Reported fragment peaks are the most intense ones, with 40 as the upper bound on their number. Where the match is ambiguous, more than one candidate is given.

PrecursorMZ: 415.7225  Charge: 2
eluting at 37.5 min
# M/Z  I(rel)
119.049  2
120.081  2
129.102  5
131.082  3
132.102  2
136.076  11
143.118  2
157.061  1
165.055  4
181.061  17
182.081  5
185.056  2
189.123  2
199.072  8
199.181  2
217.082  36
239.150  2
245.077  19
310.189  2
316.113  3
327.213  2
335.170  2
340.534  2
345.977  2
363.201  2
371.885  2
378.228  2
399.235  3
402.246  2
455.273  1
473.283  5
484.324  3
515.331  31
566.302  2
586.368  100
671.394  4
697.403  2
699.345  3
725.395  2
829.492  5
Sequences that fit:
#1 DEAVRAGL (90%)
Chemical formula: C34H59N11O13 | Calculated monoisotopic mass: 829.4294 Da | Precursor error: +1.3 ppm | Precursor neutral mass: 829.430 Da | Residues the ladder does not order: D1-E2, V4-A6
Peak assignments: 132.102 y1 | 189.123 y2 | 217.082 a2 | 245.077 b2 | 316.113 b3 | 327.213 int AVR | 399.235 y4-NH3 | 515.331 y5 | 586.368 y6 | 697.403 y7-H2O | 699.345 b7

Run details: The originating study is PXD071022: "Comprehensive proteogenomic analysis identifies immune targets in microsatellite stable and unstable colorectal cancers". The sample was obtained from Homo sapiens. Sample details: material: primary tumor tissue (colon); clinical group: colorectal adenocarcinoma; extract: HLA class I peptides (W6/32 immunoprecipitation). Enzyme: none (no digestion step). The measurements were made on Orbitrap Ascend.